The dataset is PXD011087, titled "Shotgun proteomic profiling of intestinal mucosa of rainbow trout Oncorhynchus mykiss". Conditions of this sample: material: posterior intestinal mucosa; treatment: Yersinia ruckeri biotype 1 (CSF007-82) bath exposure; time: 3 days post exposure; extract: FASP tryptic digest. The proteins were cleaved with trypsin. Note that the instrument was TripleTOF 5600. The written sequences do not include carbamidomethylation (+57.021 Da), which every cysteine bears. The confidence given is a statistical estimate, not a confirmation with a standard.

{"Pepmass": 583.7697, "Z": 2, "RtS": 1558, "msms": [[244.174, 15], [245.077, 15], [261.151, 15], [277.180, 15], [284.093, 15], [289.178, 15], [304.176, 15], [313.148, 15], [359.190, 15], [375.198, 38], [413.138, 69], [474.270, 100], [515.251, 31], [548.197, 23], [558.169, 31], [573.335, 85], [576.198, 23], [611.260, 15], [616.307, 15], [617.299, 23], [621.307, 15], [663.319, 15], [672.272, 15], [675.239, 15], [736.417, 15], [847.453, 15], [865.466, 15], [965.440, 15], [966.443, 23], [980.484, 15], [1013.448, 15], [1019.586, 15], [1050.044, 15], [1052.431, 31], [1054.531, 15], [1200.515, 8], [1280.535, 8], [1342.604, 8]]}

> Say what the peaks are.
261.15 (y3 +GGK); 375.20 (y4 +N); 474.27 (y5 +V); 573.34 (y6 +V); 980.48 (y9 +DEY); 413.14 (b4-H2O); 576.20 (b5-H2O)

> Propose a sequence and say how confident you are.
#1 EGDEYVVNGGK | 0.99

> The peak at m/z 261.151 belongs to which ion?
The ion observed at m/z 261.151 is y3. It represents the last 3 residues (GGK), charge 1+.

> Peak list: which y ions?
y3, y4, y5, y6 and y9.

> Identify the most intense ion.
The peak at m/z 474.270 is y5: the last 5 residues (VNGGK), charge 1+.